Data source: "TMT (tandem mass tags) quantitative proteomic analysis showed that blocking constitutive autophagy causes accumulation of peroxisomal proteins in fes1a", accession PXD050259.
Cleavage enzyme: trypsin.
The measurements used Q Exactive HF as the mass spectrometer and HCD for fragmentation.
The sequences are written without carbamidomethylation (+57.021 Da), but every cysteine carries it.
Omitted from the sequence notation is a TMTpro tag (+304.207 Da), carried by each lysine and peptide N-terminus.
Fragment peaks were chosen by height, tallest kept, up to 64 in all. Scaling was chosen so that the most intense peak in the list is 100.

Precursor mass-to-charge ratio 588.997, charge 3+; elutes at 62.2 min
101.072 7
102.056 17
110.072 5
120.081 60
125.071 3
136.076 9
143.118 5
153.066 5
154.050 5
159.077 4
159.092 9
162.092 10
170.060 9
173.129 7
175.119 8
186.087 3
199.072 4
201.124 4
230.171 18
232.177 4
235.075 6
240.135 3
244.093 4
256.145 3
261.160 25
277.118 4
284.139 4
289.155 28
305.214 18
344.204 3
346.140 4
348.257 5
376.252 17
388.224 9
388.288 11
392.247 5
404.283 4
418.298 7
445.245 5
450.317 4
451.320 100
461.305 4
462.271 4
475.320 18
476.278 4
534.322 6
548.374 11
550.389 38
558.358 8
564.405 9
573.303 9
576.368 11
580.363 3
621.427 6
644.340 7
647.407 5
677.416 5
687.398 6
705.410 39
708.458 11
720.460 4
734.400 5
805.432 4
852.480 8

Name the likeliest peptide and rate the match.
AVTEFESM(ox)VK, probability 99%

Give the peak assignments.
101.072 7 none
102.056 17 imm. E
110.072 5 none
120.081 60 imm. F
125.071 3 none
136.076 9 none
143.118 5 none
153.066 5 none
154.050 5 none
159.077 4 none
159.092 9 none
162.092 10 none
170.060 9 none
173.129 7 int(VT-CO)
175.119 8 none
186.087 3 none
199.072 4 none
201.124 4 int(VT)
230.171 18 none
232.177 4 none
235.075 6 int(SM(ox))
240.135 3 none
244.093 4 none
256.145 3 none
261.160 25 none
277.118 4 int(EF)
284.139 4 none
289.155 28 none
305.214 18 intact tag
344.204 3 none
346.140 4 none
348.257 5 a(1)+
376.252 17 b(1)+
388.224 9 none
388.288 11 none
392.247 5 none
404.283 4 none
418.298 7 none
445.245 5 none
450.317 4 none
451.320 100 y(1)+
461.305 4 none
462.271 4 none
475.320 18 b(2)+
476.278 4 none
534.322 6 none
548.374 11 a(3)+
550.389 38 y(2)+
558.358 8 b(3)-H2O+
564.405 9 none
573.303 9 none
576.368 11 b(3)+
580.363 3 none
621.427 6 none
644.340 7 none
647.407 5 none
677.416 5 a(4)+
687.398 6 b(4)-H2O+
705.410 39 b(4)+
708.458 11 none
720.460 4 y(4)-CH4SO+
734.400 5 none
805.432 4 none
852.480 8 b(5)+

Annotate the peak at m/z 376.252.
Ion b(1)+ is the peak at m/z 376.252: the first residue (A), charge 1+.

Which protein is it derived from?
WIT1/2 N-terminal helical bundle domain-containing protein (AXX17_At2g28560, A0A178VW20), residues 1231 to 1240; the same sequence is also encoded elsewhere (other genes: 4).